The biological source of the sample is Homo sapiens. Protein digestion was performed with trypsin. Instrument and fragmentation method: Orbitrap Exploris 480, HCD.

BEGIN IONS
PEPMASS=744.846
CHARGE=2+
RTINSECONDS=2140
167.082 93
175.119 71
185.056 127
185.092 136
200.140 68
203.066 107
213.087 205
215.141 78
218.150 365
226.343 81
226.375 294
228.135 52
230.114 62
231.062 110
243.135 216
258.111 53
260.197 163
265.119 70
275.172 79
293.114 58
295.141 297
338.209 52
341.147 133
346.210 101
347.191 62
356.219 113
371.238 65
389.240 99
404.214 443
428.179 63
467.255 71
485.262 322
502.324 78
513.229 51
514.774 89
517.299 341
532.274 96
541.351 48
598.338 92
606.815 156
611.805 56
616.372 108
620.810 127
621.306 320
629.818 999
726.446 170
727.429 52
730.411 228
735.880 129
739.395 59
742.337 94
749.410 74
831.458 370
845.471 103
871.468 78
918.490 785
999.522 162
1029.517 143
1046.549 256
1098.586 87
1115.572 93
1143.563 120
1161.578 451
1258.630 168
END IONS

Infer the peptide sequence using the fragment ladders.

The precursor ion (m/z 744.846, charge 2+) has a neutral mass of 1487.677 Da.

Stepping through the y ions from the C-terminus, beginning from water plus a proton (19.018):
y2 218.150: +199.132 = a mass that would fit A + K
y3 347.191: +129.041 = E
y4 404.214: +57.023 = G
y5 517.299: +113.085 = L/I
y6 616.372: +99.073 = V
y7 730.411: +114.039 = N
y8 831.458: +101.047 = T
y9 918.490: +87.032 = S
y10 1046.549: +128.059 = Q
y11 1161.578: +115.029 = a mass that would fit D
y12 1258.630: +97.052 = P
From the last y ion up to MH+: 230.05 = a mass that would fit D + D

These singly charged ions give only part of the sequence: [230.05]P[115.029]QSTNVLGE[199.132]. Mass does not tell L from I, so L stands for either.

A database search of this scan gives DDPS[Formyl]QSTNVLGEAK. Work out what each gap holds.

DD accounts for the 230.05 gap (calc. 230.054).
S[Formyl] accounts for the 115.029 gap (calc. 115.027).
AK accounts for the 199.132 gap (calc. 199.132).
Calculated mass 1487.674 Da; observed 1487.677 Da.

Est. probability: 90%
Assigned peaks:
629.82: y12++
918.49: y9
1161.58: y11
404.21: y4
831.46: y8
218.15: y2
517.30: y5
621.31: y12-NH3++
1046.55: y10
730.41: y7
213.09: int DP
1258.63: y12
1029.52: y10-NH3
185.09: int DP-CO
341.15: int PS[Formyl]Q
620.81: y12-H2O++
1143.56: y11-H2O
231.06: b2
616.37: y6
203.07: a2
514.77: y10-H2O++
200.14: y2-H2O
428.18: int PS[Formyl]QS
347.19: y3
258.11: int GEA